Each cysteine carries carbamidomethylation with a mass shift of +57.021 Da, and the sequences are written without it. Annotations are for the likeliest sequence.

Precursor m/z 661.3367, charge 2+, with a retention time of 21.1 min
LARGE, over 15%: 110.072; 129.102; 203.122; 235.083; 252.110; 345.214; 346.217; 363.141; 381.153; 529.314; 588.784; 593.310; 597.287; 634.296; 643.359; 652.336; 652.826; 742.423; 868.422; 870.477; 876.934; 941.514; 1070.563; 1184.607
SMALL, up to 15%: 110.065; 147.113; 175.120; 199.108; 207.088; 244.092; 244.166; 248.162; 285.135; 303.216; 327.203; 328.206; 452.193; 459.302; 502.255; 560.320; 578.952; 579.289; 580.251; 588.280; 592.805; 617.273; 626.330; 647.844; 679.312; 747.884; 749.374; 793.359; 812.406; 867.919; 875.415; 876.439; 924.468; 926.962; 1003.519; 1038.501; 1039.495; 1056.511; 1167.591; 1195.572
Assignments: 110.07 is Imm-H | 129.10 is y1-H2O | 147.11 is y1 | 235.08 is b2-NH3 | 244.09 is internal NE | 252.11 is b2 | 303.22 is y2 | 363.14 is b3-H2O | 381.15 is b3 | 452.19 is b4 | 529.31 is y4 | 580.25 is b5 | 588.28 is b10(2+) | 592.81 is y10(2+) | 593.31 is y10(2+) isotope | 626.33 is y5-NH3 | 643.36 is y5 | 652.34 is prec-H2O(2+) | 652.83 is prec-NH3(2+) | 679.31 is b6 | 742.42 is y6 | 793.36 is b7 | 870.48 is y7 | 941.51 is y8 | 1070.56 is y9 | 1167.59 is y10-NH3 | 1184.61 is y10
Putative IDs:
  HNEAQVNPERK [0.99]
Modified residues: none
Formula: C54H88N20O19
Calculated mass: 1320.6535 Da
Intensity explained: 53%
Cleavages seen: 9 of 10
Protein's organism: Homo sapiens
Neutral mass: 1320.659 Da
Order taken from the database: P8-E9

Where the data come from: Source organism: Homo sapiens. Ions fragmented via HCD.